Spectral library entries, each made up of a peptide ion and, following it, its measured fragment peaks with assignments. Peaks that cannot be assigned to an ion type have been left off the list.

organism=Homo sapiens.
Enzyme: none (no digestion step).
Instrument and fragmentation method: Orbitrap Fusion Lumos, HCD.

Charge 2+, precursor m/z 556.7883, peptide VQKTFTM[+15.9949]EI
120.081   98 = immonium F
132.102   200 = y_1
211.108   331 = b_2-17
228.134   614 = b_2
243.134   574 = y_2-18
249.090   114 = internal TM[+15.9949]
277.085   142 = internal M[+15.9949]E
378.132   117 = internal TM[+15.9949]E
408.180   129 = y_3
457.276   88 = b_4
509.228   136 = y_4
788.431   131 = b_7-64
821.441   418 = y_7-64
852.427   166 = b_7
867.427   134 = y_7-18
885.439   1000 = y_7
981.471   199 = b_8
995.486   122 = y_8-18
996.474   274 = y_8-17
1013.497   270 = y_8
Est. probability: 0.99

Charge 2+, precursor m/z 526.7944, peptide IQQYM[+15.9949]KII
132.102   218 = y_1
136.076   439 = immonium Y
225.124   321 = b_2-17
242.150   1000 = b_2
370.208   230 = b_3
373.281   229 = y_3
439.202   251 = internal YM[+15.9949]K
461.247   317 = b_7^2+
552.287   167 = internal YM[+15.9949]KI
683.380   290 = y_5
791.375   371 = b_6-17
794.416   354 = y_6-17
808.403   433 = b_6
811.440   661 = y_6
921.487   268 = b_7
922.477   302 = y_7-17
939.495   169 = y_7
Est. probability: 0.99

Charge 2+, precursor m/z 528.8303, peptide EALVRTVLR
158.093   84 = y_1-17
173.092   139 = a_2
175.119   808 = y_1
183.077   83 = b_2-18
201.087   241 = b_2
201.123   61 = internal TV
271.177   85 = y_2-17
296.161   55 = b_3-18
314.171   117 = b_3
387.273   57 = y_3
420.276   125 = y_7-17^2+
464.309   807 = y_8^2+
488.320   235 = y_4
519.825   1000 = parent-18^2+
569.339   60 = b_5
627.395   471 = y_5-17
726.463   468 = y_6-17
751.447   96 = b_7-18
769.457   183 = b_7
839.546   249 = y_7-17
854.546   239 = a_8
864.534   68 = b_8-18
882.542   721 = b_8
910.578   60 = y_8-17
Est. probability: 0.99